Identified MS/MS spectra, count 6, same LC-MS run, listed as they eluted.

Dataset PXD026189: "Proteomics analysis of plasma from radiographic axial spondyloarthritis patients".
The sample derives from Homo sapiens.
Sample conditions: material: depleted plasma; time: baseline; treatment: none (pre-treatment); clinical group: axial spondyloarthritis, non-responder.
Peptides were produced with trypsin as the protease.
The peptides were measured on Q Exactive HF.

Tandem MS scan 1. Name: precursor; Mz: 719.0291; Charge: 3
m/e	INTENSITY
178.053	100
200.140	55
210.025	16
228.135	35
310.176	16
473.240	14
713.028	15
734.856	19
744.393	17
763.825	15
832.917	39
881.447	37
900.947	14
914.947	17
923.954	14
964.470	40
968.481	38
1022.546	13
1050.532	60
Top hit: NLASRPYTFHSHGITYYK (90%)
Explained peaks:
200.140  a_2
228.135  b_2
310.176  y_2
473.240  y_3
713.028  precursor-H2O^3
734.856  b_13^2
744.393  y_6
832.917  b_15-H2O^2
881.447  y_7
914.947  b_16-NH3^2
964.470  y_16^2
968.481  y_8
1022.546  a_9
1050.532  b_9

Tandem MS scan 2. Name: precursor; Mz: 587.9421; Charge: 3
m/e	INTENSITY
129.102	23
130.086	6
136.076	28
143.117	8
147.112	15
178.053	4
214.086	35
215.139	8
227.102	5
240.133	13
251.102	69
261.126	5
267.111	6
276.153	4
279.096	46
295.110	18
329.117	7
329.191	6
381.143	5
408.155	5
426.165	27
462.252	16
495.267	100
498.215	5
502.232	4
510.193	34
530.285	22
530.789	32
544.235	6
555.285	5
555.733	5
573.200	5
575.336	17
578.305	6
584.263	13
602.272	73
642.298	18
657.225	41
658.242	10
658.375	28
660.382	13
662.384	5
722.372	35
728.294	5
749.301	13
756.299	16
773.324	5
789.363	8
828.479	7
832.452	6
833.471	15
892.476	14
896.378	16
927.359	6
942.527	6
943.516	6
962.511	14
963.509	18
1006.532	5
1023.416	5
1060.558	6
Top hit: HEQDM(ox)VNGIM(ox)LSVEK (99%)
Explained peaks:
129.102  y_1-H2O
130.086  y_1-NH3
147.112  y_1
267.111  b_2
276.153  y_2
329.117  b_5^2
462.252  y_4
510.193  b_4
575.336  y_5
657.225  b_5
658.375  y_6-CH4SO
722.372  y_6
756.299  b_6
828.479  y_8-CH4SO
892.476  y_8
927.359  b_8
942.527  y_9-CH4SO
1006.532  y_9
1023.416  b_9-NH3

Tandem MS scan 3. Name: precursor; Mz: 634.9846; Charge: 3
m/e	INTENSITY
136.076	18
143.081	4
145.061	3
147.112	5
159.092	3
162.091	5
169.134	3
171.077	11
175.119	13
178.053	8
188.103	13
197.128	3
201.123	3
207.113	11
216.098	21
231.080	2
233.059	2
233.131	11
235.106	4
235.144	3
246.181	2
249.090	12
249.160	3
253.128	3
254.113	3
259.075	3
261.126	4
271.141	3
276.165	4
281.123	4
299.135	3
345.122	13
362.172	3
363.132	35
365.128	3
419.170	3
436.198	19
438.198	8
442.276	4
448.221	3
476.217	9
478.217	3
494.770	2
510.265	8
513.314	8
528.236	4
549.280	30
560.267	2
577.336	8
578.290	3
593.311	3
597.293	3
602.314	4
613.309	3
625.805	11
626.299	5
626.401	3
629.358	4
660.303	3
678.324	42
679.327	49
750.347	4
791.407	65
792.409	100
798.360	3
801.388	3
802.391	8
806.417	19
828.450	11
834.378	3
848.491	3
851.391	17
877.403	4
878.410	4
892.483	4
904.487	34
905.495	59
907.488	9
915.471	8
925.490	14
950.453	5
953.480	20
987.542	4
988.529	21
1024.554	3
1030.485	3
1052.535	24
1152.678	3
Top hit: FRLTGSSGFVTDGPGNYK (90%)
Explained peaks:
136.076  imm Y
147.112  y_1
578.290  y_5
625.805  b_12-H2O^2
626.299  b_12-NH3^2
750.347  y_7
806.417  b_8
851.391  y_8
925.490  a_9
950.453  y_9
953.480  b_9
1024.554  a_10
1052.535  b_10

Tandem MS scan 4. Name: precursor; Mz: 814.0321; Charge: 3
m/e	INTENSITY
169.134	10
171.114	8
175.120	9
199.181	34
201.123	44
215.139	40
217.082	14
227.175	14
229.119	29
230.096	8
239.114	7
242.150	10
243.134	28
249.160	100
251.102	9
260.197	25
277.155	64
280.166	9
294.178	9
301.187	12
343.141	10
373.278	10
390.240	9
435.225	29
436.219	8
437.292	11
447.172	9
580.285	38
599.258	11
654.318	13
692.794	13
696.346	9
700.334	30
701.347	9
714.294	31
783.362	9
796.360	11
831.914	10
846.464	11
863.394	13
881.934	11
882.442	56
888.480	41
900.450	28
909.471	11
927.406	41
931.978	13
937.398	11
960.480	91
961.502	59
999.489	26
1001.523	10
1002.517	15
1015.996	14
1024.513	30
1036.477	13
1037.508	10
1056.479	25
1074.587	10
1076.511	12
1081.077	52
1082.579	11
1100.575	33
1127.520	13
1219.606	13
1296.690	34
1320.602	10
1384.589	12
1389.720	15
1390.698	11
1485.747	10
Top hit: WSSPPVC(cam)LEPC(cam)TVNVDYM(ox)NR (90%)
Explained peaks:
175.120  y_1
343.141  b_3-H2O
599.258  y_4
654.318  b_6
692.794  y_11^2
714.294  y_5
796.360  b_7-H2O
863.394  y_7-CH4SO
927.406  y_7
1056.479  b_9
1127.520  y_9
1320.602  y_11-CH4SO
1384.589  y_11

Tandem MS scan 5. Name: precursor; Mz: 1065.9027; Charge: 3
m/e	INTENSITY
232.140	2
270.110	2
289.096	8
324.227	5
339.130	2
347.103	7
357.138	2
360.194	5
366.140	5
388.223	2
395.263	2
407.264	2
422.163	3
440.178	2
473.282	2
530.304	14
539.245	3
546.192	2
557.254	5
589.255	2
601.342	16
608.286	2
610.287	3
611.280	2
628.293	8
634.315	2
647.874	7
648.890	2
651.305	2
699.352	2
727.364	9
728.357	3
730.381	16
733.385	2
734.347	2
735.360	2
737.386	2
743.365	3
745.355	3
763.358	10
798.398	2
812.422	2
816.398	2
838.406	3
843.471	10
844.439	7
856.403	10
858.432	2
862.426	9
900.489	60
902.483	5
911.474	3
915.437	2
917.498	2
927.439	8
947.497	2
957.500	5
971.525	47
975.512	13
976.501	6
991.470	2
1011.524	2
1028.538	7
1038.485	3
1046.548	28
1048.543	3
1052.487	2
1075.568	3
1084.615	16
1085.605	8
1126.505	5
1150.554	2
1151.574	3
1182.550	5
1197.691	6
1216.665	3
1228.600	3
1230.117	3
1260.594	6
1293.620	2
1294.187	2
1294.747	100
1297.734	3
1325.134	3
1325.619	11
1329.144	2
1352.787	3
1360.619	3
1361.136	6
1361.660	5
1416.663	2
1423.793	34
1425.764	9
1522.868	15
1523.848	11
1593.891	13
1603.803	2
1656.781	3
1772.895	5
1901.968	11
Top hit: EGKEYGVVLAPDGSTVAVEPLLAGLEAGLQGR (99%)
Explained peaks:
232.140  y_2
270.110  int(PDG)
324.227  int(PLL)
357.138  int(PDGS)
360.194  y_3
395.263  int(PLLA)
473.282  y_4
530.304  y_5
557.254  int(PDGSTV)
589.255  b_5-H2O
601.342  y_6
647.874  y_13^2
730.381  y_7
735.360  a_7
743.365  b_15-H2O^2
745.355  b_7-H2O
763.358  b_7
843.471  y_8
862.426  b_8
900.489  y_9
957.500  b_9-H2O
971.525  y_10
975.512  b_9
1028.538  b_10-H2O
1046.548  b_10
1075.568  y_22^2
1084.615  y_11
1197.691  y_12
1294.747  y_13
1423.793  y_14
1522.868  y_15
1593.891  y_16
1656.781  b_17-NH3
1772.895  b_18
1901.968  b_19

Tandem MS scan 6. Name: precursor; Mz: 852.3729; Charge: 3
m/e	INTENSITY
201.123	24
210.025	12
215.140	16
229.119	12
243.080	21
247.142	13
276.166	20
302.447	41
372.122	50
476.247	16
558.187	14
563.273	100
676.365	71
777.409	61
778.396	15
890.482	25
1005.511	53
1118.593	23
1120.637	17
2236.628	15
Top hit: C(cam)VEADC(cam)GQMQEELDLTISAETR (90%)
Explained peaks:
201.123  int(IS)
215.140  int(LT)
229.119  int(VE)
276.166  y_2
476.247  y_4
563.273  y_5
676.365  y_6
777.409  y_7
890.482  y_8
1005.511  y_9
1118.593  y_10